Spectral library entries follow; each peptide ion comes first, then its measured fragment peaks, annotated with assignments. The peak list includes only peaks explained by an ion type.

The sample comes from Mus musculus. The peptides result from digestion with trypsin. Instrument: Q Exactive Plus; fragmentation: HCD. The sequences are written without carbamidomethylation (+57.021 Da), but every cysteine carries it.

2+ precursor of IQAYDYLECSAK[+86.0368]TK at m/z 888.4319
129.102	4	y1-H2O
136.076	30	immonium Y
147.113	6	y1
172.108	8	int QA-CO
200.104	13	int QA
207.113	8	int AY-CO
214.155	6	a2
225.124	30	b2-NH3
235.108	5	int AY
242.150	100	b2
248.162	13	y2
249.161	4	int YL-CO
251.104	6	int YD-CO
277.155	4	int YL
279.099	17	int YD
313.188	43	b3
316.188	5	int K[+86.0368]T
319.109	6	int CSA
350.136	17	int AYD
363.169	6	int QAY
373.211	5	int SAK[+86.0368]
392.184	5	int DYL
403.167	4	int LEC
442.161	12	int YDY
462.295	28	y3
478.197	6	int QAYD
513.201	5	int AYDY
533.243	5	int CSAK[+86.0368]
533.333	15	y4
591.283	5	b5
620.365	18	y5
780.394	37	y6
822.892	7	y13-H2O 2+
891.422	10	y7-H2O
909.438	44	y7
1022.525	28	y8
1185.588	23	y9
1300.613	24	y10
1463.685	15	y11
1534.714	18	y12
Assignment confidence: 0.90

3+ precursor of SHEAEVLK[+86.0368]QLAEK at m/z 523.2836
102.055	6	immonium E
110.071	15	immonium H
129.103	30	y1-H2O
130.087	17	y1-NH3
147.113	30	y1
157.134	10	int LA-CO
185.129	11	int LA
201.088	9	int EA
214.155	8	int QL-CO
225.099	50	b2
242.152	6	int QL
258.146	21	y2-H2O
267.110	5	int HE
276.156	17	y2
313.189	7	int QLA
328.224	5	int LK[+86.0368]
336.131	6	b3-H2O
343.199	21	int K[+86.0368]Q
347.193	34	y3
354.142	54	b3
401.740	6	y6 2+
425.178	35	b4
456.284	18	int LK[+86.0368]Q
460.279	34	y4
526.226	15	a5
536.212	7	b5-H2O
554.222	100	b5
570.325	14	y5-H2O
571.310	33	y5-NH3
588.338	35	y5
625.295	13	a6
635.280	12	b6-H2O
653.291	85	b6
766.376	31	b7
802.469	46	y6
915.547	12	y7
Assignment confidence: 0.90